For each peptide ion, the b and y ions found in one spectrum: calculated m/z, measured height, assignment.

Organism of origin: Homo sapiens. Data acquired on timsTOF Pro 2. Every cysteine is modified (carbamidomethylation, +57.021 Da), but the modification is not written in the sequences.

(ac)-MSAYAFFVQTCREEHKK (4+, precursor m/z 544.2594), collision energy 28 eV
657.833(100%) y10 2+
608.299(98%) y9 2+
544.269(38%) y8 2+
413.730(37%) y6 2+
817.361(37%) b13 2+
804.901(36%) y12 2+
670.352(36%) y5
566.228(34%) b5
860.365(34%) b7
1188.539(34%) b10
493.745(32%) y7 2+
731.367(30%) y11 2+
541.309(27%) y4
1087.492(21%) b9
840.420(19%) y13 2+
713.296(17%) b6
275.208(15%) y2

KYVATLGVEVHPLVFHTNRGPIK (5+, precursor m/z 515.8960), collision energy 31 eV
872.486(100%) y15 2+
391.234(90%) b3
950.531(88%) y17 2+
357.250(79%) y3
689.901(76%) y12 2+
758.431(76%) y13 2+
1007.073(73%) y18 2+
684.415(65%) y6
704.403(57%) b13 2+
1197.663(49%) b11
922.522(46%) y8
1378.795(46%) y12
733.424(44%) b7
832.493(41%) b8
753.938(33%) b14 2+
785.463(30%) y7

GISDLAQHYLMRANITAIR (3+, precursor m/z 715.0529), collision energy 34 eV
829.451(100%) y14 2+
793.933(63%) y13 2+
987.023(54%) y17 2+
785.893(42%) b14 2+
523.300(41%) y9 2+
661.374(39%) y11 2+
729.904(39%) y12 2+
579.842(38%) y10 2+
728.872(37%) b13 2+
1229.598(37%) b11
943.507(36%) y16 2+
486.256(35%) b5
573.372(33%) y5
557.293(31%) b6
885.993(31%) y15 2+
460.288(29%) y4
373.172(28%) b4
985.020(26%) b18 2+
685.352(24%) b7
687.415(23%) y6
758.452(21%) y7
1098.558(19%) b10
985.474(14%) b9
457.780(5%) y8 2+
1321.741(3%) y11

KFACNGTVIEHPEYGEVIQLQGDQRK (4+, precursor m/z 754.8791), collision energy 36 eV
1120.546(100%) b10
880.452(69%) y15 2+
629.306(68%) b11 2+
603.321(63%) y5
916.917(62%) b16 2+
422.735(58%) y7 2+
1022.993(52%) b18 2+
948.982(52%) y16 2+
439.713(51%) b8 2+
1013.503(44%) y17 2+
486.765(43%) y8 2+
966.451(43%) b17 2+
731.379(43%) y6
1087.023(39%) b19 2+
779.350(38%) b7
685.873(36%) y12 2+
844.464(36%) y7
1257.604(36%) b11
546.299(35%) y4
852.396(34%) b15 2+
1184.675(33%) y10
677.832(32%) b12 2+
1207.594(30%) b21 2+
431.272(29%) y3
972.522(23%) y8

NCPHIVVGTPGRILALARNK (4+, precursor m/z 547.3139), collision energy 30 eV
604.883(100%) y11 2+
683.917(80%) y13 2+
733.452(37%) y14 2+
782.986(37%) y15 2+
839.528(29%) y16 2+
509.193(17%) b4
488.294(16%) y4
655.407(16%) y12 2+
721.345(15%) b6
793.435(14%) b15 2+
556.357(14%) y10 2+
301.193(11%) y5 2+
275.081(10%) b2
255.100(9%) b4 2+
311.642(9%) b5 2+
410.710(9%) b7 2+
361.176(9%) b6 2+
336.711(9%) y6 2+
908.057(8%) y17 2+
372.134(8%) b3
622.277(8%) b5
701.375(8%) b13 2+
672.415(7%) y6
820.413(7%) b7
877.435(7%) b8
449.795(7%) y8 2+
439.221(7%) b8 2+
644.833(6%) b12 2+
417.257(6%) y3
489.745(6%) b9 2+
757.917(5%) b14 2+
978.483(5%) b9
601.378(4%) y5
785.499(3%) y7
898.583(3%) y8

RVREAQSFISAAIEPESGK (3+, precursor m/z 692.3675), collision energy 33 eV
779.920(100%) b14 2+
658.857(87%) b12 2+
271.164(70%) b4 2+
892.968(70%) b16 2+
517.262(68%) y5
759.388(57%) y7
420.209(55%) y4
936.484(53%) b17 2+
544.304(47%) b9 2+
414.228(47%) b7 2+
587.820(46%) b10 2+
974.517(45%) b8
291.166(39%) y3
828.447(34%) b15 2+
988.495(26%) y10
487.762(14%) b8 2+
646.304(5%) y6

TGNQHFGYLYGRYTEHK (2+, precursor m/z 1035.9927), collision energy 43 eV
538.237(100%) b5
1053.511(91%) y8
685.305(80%) b6
1533.749(59%) y12
1386.680(40%) y11